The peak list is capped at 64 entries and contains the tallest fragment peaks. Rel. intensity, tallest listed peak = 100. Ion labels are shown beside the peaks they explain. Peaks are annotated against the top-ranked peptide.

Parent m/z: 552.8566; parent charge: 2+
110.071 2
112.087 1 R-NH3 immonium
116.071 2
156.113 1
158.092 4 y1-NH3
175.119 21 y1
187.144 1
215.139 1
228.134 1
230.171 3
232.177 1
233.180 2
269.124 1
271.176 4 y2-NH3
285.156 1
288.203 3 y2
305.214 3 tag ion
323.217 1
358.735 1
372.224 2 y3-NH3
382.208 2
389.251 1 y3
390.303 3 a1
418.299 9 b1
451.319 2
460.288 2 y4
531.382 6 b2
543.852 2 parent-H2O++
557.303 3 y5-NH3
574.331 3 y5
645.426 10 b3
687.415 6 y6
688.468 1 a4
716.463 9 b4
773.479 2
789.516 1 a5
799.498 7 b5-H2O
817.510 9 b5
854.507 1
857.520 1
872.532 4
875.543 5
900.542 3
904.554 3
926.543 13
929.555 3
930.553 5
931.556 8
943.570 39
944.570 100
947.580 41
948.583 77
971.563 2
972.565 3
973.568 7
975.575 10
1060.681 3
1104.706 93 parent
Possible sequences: {"(+304.21)-LINATLR": 0.90, "(+304.21)-ILNATLR": 0.10}
These differ only by I and L, which have the same mass.
Theoretical neutral mass: 1103.6987 Da | Bond coverage: 6 of 6 | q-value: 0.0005

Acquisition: The sample material stems from Rattus norvegicus. Experimental condition: material: hippocampus; time: aged (70 weeks old at start); tmt mix: ethanol gavage and water gavage rats; fraction: 16. Digestion of the proteins employed trypsin. The measurements were made on Q Exactive HF.